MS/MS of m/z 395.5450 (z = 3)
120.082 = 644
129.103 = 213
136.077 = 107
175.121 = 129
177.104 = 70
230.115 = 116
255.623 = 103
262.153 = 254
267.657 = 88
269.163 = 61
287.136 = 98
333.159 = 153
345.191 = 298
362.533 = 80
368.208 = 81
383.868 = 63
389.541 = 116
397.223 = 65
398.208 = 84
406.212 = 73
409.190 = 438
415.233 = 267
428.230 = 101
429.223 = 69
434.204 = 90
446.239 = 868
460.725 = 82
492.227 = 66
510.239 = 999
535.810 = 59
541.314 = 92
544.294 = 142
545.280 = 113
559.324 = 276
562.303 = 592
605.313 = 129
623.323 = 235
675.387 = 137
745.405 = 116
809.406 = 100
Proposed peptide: KTQGFLTM(ox)SR
Chance of being right: 99%
PTMs: oxidation on M8
Formula: C50H85N15O16S
Monoisotopic mass: 1183.6019 Da
Share of listed intensity explained: 83%
Backbone bonds with an ion: 6 of 9
Measured neutral mass: 1183.613 Da
Peaks accounted for: 175.12 (y1 +R); 262.15 (y2 +S); 409.19 (y3 +M(ox)); 510.24 (y4 +T); 255.62 (y4++); 623.32 (y5 +L); 415.23 (b4); 562.30 (b5 +F); 675.39 (b6 +L); 345.19 (y3-CH4SO); 446.24 (y4-CH4SO); 492.23 (y4-H2O); 559.32 (y5-CH4SO); 605.31 (y5-H2O); 809.41 (y7-H2O); 397.22 (b4-H2O); 398.21 (b4-NH3); 544.29 (b5-H2O); 545.28 (b5-NH3); 389.54 (p-H2O+++); 230.12 (internal TQ); 287.14 (internal TQG); 333.16 (internal QGF); 434.20 (internal TQGF); 120.08 (imm. F)

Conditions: The sample under study is from Homo sapiens. Digested with trypsin. Peptide fragmentation: HCD.